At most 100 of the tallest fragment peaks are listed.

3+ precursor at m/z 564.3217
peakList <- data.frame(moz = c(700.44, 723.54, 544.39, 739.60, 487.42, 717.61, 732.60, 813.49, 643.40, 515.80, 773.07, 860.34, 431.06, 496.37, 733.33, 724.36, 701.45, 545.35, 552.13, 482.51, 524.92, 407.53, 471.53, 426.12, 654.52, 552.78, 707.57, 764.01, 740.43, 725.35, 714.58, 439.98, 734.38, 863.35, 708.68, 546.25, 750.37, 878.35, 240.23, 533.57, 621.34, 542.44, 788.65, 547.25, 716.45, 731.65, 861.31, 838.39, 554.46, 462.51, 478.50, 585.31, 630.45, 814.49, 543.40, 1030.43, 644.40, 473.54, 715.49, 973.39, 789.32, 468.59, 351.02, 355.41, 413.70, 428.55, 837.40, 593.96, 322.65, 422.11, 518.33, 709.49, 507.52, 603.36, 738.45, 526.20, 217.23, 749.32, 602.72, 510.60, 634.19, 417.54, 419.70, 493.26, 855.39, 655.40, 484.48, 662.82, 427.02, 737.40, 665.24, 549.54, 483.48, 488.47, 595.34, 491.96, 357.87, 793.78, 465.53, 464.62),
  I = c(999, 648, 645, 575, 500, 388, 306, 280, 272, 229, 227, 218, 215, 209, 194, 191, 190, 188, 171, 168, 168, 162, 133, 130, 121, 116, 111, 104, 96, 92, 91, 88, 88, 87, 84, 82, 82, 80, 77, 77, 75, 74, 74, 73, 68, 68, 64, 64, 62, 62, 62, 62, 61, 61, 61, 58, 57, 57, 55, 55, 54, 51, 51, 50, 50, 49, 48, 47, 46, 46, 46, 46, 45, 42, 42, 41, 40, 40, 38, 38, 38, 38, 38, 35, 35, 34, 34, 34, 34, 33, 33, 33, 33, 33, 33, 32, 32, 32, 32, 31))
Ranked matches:
  EKPFTFQLGVGQVIK, probability 0.99
Modified residues: none | Molecular formula: C80H127N19O21 | Calculated monoisotopic mass: 1689.9454 Da | Error: -1.3 ppm | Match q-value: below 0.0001 | Protein match: peptidylprolyl isomerase (BEMITA_LOCUS383, A0A5J6KA92) | Protein positions: 74-88 | Precursor neutral mass: 1689.943 Da | Order not shown by the fragments: E1-K2, P3-F4, Q12-I14
Explained peaks: y4 487.42 | y5 544.39 | y6 643.40 | y7 700.44 | y8 813.49 | y8++ 407.53 | y9++ 471.53 | y11++ 595.34 | y13++ 717.61 | b5 603.36 | b6 750.37 | b7 878.35 | b7++ 439.98 | b8++ 496.37 | b9++ 524.92 | b14++ 773.07 | b5-H2O 585.31 | b6-NH3 733.33 | b13-H2O++ 707.57 | b14-H2O++ 764.01 | y4 isotope 488.47 | y5 isotope 545.35 | y6 isotope 644.40 | y7 isotope 701.45 | b6-NH3 isotope 734.38 | y8 isotope 814.49

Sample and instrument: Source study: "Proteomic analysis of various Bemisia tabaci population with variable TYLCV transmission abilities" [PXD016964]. organism=Bemisia tabaci. Digested with trypsin. The instrument in this experiment was LTQ Orbitrap Velos. Low-resolution MS/MS; allow 0.5 m/z on fragment masses.